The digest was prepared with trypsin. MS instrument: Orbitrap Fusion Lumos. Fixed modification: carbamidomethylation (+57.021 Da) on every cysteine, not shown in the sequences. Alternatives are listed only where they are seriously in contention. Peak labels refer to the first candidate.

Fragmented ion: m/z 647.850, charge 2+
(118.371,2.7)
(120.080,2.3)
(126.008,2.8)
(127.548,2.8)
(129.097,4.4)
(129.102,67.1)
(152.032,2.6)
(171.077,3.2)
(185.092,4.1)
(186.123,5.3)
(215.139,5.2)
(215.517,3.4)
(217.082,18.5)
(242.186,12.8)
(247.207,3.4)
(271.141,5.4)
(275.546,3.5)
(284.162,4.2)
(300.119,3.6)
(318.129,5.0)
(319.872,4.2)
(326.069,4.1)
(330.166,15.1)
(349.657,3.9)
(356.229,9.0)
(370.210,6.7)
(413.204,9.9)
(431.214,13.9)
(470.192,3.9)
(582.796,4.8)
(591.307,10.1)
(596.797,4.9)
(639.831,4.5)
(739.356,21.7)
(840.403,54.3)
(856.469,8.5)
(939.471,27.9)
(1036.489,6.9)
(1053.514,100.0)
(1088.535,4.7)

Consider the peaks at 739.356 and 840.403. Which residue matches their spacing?
The spacing of 101.047 matches threonine (T), whose residue mass is 101.048.

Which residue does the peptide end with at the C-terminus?
R, arginine.

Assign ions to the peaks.
739.356  y6
840.403  y7
939.471  y8
1053.514  y9
591.307  y10^2
242.186  b2
356.229  b3
1036.489  y9-NH3
582.796  y10-NH3^2
120.080  imm. F

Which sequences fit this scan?
LKNVTGTCVFR (confidence 99%)

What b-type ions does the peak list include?
b2 and b3.

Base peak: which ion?
m/z 1053.514 corresponds to y9, i.e. the last 9 residues (NVTGTCVFR), charge 1+.

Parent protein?
SprB (sprB, A1E5U5), residues 255 to 265.